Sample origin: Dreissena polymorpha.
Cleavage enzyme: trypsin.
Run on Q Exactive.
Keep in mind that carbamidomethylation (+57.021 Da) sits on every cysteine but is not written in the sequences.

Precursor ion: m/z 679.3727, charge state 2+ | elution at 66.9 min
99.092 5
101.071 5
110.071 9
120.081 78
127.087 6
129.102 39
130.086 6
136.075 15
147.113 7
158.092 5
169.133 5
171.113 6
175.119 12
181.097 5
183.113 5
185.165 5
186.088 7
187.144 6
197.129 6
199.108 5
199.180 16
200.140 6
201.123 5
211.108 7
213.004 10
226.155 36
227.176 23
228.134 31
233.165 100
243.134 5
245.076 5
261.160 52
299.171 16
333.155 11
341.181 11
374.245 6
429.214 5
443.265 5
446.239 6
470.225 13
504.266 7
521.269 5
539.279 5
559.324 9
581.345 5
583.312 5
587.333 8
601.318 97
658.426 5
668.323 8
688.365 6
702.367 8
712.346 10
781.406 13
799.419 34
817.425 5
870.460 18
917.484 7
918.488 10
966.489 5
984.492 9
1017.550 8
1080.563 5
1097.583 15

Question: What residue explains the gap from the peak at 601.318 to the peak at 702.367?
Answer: The observed gap, 101.049, agrees with the residue mass of threonine (T), 101.048.

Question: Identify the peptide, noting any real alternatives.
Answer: FILNAPTPKDEL, 0.99

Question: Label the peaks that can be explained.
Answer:
  504.266 y4
  601.318 y5
  702.367 y6
  799.419 y7
  870.460 y8
  984.492 y9
  261.160 b2
  374.245 b3
  559.324 b5
  243.134 y2-H2O
  583.312 y5-H2O
  781.406 y7-H2O
  966.489 y9-H2O
  1080.563 b10-NH3
  233.165 a2
  158.092 internal NA-CO
  171.113 internal PT-CO
  181.097 internal PT-H2O
  186.088 internal NA
  199.108 internal PT
  199.180 internal IL-CO
  200.140 internal LN-CO
  226.155 internal PK
  227.176 internal IL
  228.134 internal LN
  245.076 internal DE
  299.171 internal LNA
  341.181 internal PKD
  470.225 internal PKDE
  539.279 internal PTPKD
  668.323 internal PTPKDE
  120.081 Imm-F

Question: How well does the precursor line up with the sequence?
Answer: The error is +1.4 ppm, given a calculated m/z of 679.3717.